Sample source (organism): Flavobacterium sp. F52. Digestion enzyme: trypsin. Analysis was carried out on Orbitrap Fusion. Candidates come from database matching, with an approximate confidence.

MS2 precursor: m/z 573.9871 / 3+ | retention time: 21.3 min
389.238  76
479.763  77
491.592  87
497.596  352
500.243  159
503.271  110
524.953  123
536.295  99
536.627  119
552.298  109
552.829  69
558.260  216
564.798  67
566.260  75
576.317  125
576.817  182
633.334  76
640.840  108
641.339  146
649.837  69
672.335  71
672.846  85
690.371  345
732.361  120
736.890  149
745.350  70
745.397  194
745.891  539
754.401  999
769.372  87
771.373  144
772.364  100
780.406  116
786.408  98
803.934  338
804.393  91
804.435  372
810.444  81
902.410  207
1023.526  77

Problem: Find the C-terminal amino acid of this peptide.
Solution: Residue: lysine (K).

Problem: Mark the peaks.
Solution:
y3 +LEK	389.238
y4 +Y	552.298
y6 +VE	780.406
y8 +DK	1023.526
y9++ +K	576.317
y10++ +E	640.840
y11++ +V	690.371
y12++ +Q	754.401
y12+++	503.271
y13++ +V	803.934
y13+++	536.295
y12-H2O++	745.397
y12-NH3++	745.891
y13+++ iso1	536.627
y10++ iso1	641.339
y13++ iso1	804.435

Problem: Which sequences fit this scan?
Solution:
1) LVQVEKDKVEYLEK - 99%